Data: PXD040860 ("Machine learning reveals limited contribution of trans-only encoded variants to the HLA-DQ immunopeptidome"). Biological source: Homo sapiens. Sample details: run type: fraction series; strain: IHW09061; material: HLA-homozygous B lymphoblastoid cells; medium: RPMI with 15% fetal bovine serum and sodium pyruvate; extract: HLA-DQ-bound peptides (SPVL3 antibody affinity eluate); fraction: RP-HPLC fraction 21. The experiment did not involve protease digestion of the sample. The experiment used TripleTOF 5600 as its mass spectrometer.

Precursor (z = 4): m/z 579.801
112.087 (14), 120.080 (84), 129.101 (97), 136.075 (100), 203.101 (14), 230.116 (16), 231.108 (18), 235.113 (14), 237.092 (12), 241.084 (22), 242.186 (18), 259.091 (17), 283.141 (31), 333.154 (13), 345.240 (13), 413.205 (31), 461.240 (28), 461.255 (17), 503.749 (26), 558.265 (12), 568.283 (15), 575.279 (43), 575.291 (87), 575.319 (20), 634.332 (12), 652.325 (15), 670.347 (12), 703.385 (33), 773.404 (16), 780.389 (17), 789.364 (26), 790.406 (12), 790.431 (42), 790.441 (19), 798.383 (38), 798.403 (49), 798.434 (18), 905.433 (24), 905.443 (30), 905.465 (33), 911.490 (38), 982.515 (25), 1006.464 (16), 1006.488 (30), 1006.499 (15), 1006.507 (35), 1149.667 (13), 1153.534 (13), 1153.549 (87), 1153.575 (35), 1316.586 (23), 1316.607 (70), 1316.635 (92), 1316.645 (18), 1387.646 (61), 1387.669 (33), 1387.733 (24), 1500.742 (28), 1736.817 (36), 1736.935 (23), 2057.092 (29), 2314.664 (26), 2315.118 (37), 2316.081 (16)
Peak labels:
- immonium R-NH3, 112.087
- immonium F, 120.080
- immonium Y, 136.075
- int. TQ, 230.116
- b2-H2O, 241.084
- int. LK, 242.186
- b2, 259.091
- y4, 461.240
- y9²⁺, 503.749
- y5-NH3, 558.265
- y10-H2O²⁺, 568.283
- y5, 575.291
- b6-H2O, 670.347
- y6, 703.385
- y7-NH3, 773.404
- y7, 790.406
- b14-H2O²⁺, 798.383
- b7-H2O, 798.403
- y8, 905.443
- b8-H2O, 911.490
- b9-H2O, 982.515
- y9, 1006.488
- y10, 1153.549
- y11, 1316.635
- y12, 1387.669
- y13, 1500.742
Plausible peptides:
- EESLKTQLAYFTDSKNTGRQ (near certain, 99%)
PTMs: none
Calculated mass: 2315.1394 Da
Cleavages seen: 11 of 19
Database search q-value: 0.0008
Protein: N-acetylglucosamine-1-phosphotransferase subunits alpha/beta (GNPTAB, Q3T906)
Species: Homo sapiens
Precursor neutral mass: 2315.175 Da
Order not fixed by the main ion series: S3-Q7, T17-Q20